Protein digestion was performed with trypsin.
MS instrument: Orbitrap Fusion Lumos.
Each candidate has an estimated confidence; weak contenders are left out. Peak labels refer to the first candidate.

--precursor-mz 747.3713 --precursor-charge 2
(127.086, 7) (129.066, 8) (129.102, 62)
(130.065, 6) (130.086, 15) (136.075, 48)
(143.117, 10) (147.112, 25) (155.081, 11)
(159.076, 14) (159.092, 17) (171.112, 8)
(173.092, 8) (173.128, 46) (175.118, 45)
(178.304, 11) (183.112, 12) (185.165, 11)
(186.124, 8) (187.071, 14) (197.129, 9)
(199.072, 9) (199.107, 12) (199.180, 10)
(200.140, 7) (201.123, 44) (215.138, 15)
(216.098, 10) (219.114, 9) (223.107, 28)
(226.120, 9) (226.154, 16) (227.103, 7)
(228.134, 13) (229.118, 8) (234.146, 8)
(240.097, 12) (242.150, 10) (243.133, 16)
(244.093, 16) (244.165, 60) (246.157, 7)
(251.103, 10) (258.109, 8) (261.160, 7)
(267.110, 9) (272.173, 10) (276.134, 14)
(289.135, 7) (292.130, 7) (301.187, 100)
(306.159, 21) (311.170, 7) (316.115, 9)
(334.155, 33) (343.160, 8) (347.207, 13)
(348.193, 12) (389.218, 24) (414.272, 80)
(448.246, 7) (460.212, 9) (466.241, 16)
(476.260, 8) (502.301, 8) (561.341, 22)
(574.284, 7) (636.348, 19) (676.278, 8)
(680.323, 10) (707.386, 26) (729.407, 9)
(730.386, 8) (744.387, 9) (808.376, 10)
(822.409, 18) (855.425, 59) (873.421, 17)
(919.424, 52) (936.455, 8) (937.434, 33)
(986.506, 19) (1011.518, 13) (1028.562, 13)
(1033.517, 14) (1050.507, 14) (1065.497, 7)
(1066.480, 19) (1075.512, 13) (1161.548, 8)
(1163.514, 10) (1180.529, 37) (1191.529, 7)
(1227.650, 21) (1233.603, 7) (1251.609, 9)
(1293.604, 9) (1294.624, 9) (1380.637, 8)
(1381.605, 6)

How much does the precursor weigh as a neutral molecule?
1492.728 Da, found by subtracting 1.00728 from the m/z and multiplying the difference by 2.

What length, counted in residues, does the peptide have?
It has 15 residues.

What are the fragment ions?
129.102 is y1-H2O, 130.086 is y1-NH3, 147.112 is y1, 173.128 is a2, 183.112 is b2-H2O, 201.123 is b2, 226.154 is y2-H2O, 244.165 is y2, 348.193 is b3, 460.212 is y9++, 476.260 is b5, 574.284 is y6, 855.425 is y9-CH4SO, 919.424 is y9, 1011.518 is y11-CH4SO, 1075.512 is y11, 1293.604 is y13

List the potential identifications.
* SLFAGVPTM[Oxidation]GGN[Deamidated]TPK 85%
* something else 15%

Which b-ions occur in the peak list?
b2, b3 and b5.

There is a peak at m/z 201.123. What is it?
m/z 201.123 is due to b2, that is, the first 2 residues (SL), charge 1+.

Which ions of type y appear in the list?
y1, y2, y6, y9, y11 and y13.